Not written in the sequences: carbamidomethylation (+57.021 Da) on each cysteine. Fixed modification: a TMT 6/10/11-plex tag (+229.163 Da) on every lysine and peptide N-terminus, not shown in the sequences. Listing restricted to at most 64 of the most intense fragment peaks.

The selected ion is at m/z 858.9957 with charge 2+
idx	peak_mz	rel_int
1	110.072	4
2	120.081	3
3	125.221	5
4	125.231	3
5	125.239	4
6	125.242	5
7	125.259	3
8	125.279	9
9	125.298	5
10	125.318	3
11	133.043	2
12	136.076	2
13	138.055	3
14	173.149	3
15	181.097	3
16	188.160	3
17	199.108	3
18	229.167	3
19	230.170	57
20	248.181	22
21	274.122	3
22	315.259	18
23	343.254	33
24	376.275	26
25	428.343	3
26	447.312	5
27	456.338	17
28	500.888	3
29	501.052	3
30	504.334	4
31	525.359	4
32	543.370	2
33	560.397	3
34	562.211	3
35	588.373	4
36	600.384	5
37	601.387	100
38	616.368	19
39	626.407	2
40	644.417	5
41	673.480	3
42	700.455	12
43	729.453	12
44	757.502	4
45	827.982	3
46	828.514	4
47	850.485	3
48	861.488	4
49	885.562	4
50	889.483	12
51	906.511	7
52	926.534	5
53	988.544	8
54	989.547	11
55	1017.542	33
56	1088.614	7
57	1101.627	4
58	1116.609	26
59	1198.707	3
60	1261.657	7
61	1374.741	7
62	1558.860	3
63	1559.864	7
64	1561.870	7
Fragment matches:
ion	m/z
y1	376.275
y2	504.334
y3	601.387
y4	700.455
y5	828.514
y6	988.544
y7	1101.627
y8	1261.657
y9	1374.741
b1	343.254
b2	456.338
b3	616.368
b4	729.453
b5	889.483
b6	1017.542
b7	1116.609
a1	315.259
a2	428.343
a3	588.373
a5	861.488
a6	989.547
a7	1088.614
parent-17(2+)	850.485
int(IC)	274.122
int(CLCQ)	562.211
immonium C(cam)	133.043
intact tag	230.170
Proposed sequence: IICLCQVPQK
Confidence: 99%
Next best: none close
Precursor mass error: -3.7 ppm; Backbone bonds with an ion: 9 of 9; Observed mass: 1715.977 Da; Order not fixed by the main ion series: none

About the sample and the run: The analysed material came from Gadus morhua. Juvenile male Atlantic cod were injected with the Ppar agonists WY-14,643 or GW501516 at low and high dose, or with solvent control. Liver proteomics with TMT 10-plex labelling was used to study effects on lipid metabolism. Conditions of this sample: material: liver. Proteins were proteolysed with trypsin. Fragmentation: HCD; instrument: Q Exactive.